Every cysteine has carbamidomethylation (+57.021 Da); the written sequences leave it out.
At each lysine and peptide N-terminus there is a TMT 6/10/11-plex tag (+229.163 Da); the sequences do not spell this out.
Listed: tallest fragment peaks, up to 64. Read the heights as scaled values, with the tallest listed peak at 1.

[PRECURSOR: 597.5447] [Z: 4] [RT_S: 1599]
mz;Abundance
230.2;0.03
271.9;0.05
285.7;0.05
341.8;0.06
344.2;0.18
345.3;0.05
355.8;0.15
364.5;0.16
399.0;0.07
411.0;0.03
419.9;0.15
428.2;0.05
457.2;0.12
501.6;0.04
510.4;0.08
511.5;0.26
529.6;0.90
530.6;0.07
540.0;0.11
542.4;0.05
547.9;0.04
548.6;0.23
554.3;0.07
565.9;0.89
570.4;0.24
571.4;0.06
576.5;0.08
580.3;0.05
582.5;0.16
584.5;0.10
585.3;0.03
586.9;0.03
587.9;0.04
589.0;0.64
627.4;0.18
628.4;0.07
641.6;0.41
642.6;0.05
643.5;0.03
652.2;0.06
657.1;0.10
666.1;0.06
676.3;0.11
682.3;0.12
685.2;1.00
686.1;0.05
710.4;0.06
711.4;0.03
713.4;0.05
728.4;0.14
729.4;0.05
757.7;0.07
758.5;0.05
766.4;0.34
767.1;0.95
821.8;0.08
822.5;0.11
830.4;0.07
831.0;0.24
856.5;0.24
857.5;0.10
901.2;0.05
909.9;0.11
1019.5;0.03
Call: NPEGTQYSSHPQMAAMRPR
ID confidence: very high
Modifications: only the fixed ones
Elemental formula: C97[13C]4H160N31[15N]O31S2
Calculated mass: 2386.1473 Da
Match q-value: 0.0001
Protein: Thymocyte selection-associated high mobility group box protein TOX (TOX, O94900)
Position in protein: 143-161
Organism: Homo sapiens
Identified fragments: {"b1": 344.2, "y12(3+)": 457.2, "b7(2+)": 510.4, "y13(3+)": 511.5, "y9(2+)": 529.6, "b3": 570.4, "b3 iso1": 571.4, "b4": 627.4, "b4 iso1": 628.4, "y11(2+)": 641.6, "b10-18(2+)": 657.1, "b10(2+)": 666.1, "y18(3+)": 682.3, "y12(2+)": 685.2, "b5-18": 710.4, "b5": 728.4, "b5 iso1": 729.4, "y13(2+)": 766.4, "y14(2+)": 830.4, "b6": 856.5, "b6 iso1": 857.5, "y16(2+)": 909.9, "b7": 1019.5}

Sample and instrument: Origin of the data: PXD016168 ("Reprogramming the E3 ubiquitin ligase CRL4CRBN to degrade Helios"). Species sampled: Homo sapiens. Experimental condition: run type: fraction series; strain: Jurkat; material: cells; health: T-cell acute lymphoblastic leukemia cell line; time: 4 hours; tmt channels: vehicle (DMSO) x3, ALV1 1 µM, ALV2 1 µM; fraction: 12. Protease: trypsin. Precursors were fragmented using CID; instrument: Orbitrap Fusion Lumos. Fragments were measured at unit resolution, so match them within 0.5 m/z.